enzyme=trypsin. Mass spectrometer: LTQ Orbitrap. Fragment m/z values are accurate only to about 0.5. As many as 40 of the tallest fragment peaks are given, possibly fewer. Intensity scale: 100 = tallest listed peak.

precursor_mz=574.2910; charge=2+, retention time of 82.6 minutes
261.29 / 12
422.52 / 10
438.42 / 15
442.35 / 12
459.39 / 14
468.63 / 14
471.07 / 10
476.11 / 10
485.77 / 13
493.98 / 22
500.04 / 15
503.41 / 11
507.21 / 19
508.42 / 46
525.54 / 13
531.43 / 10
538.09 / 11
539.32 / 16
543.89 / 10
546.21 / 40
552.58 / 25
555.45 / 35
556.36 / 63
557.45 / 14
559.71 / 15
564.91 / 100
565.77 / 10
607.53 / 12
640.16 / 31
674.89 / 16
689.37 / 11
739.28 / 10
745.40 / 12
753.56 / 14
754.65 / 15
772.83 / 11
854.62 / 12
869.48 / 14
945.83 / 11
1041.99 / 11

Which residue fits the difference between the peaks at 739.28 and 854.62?
That is a gap of 115.34, so it matches aspartate (D) (residue mass 115.03).

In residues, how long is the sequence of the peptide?
It has 9 residues.

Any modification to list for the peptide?
Yes. Present: a heavy SILAC label on R9.

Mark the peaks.
564.91 is precursor-18(2+); 508.42 is y4; 640.16 is b5; 754.65 is y6; 869.48 is y7; 607.53 is y5; 854.62 is b7; 261.29 is b2-18; 739.28 is b6

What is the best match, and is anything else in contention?
DYDFVVDLR[Label:13C(6)], probability 0.99

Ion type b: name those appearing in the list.
b5, b6 and b7.

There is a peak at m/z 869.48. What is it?
m/z 869.48 represents y7, namely the last 7 residues (DFVVDLR), charge 1+.